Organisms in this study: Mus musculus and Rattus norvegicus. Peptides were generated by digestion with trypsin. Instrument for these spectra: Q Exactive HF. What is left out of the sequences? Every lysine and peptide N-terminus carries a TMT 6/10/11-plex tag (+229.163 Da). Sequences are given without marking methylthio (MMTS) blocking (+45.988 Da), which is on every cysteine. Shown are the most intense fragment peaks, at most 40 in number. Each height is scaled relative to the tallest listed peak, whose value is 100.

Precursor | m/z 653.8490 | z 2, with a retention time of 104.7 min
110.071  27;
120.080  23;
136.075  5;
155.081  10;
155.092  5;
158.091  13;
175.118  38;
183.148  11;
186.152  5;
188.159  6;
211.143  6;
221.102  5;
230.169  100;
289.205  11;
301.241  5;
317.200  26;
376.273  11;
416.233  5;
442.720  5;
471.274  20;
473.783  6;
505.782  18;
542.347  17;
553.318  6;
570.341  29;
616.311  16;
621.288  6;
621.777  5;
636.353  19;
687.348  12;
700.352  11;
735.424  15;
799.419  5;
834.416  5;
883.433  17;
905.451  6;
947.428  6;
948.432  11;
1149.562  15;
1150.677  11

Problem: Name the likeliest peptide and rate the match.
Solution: GEAEAFAVGAR (near certain)

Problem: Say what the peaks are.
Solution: 120.08 (immonium F), 158.09 (y1-NH3), 175.12 (y1), 230.17 (intact tag), 416.23 (b2), 616.31 (b4), 687.35 (b5), 834.42 (b6), 905.45 (b7)
Likely co-fragmented peptide: SPGVM[Oxidation]DNPLVM[Oxidation]HQLR (3+), giving 471.27 (b3), 553.32 (y4), 570.34 (b4), 700.35 (y5), 799.42 (y6)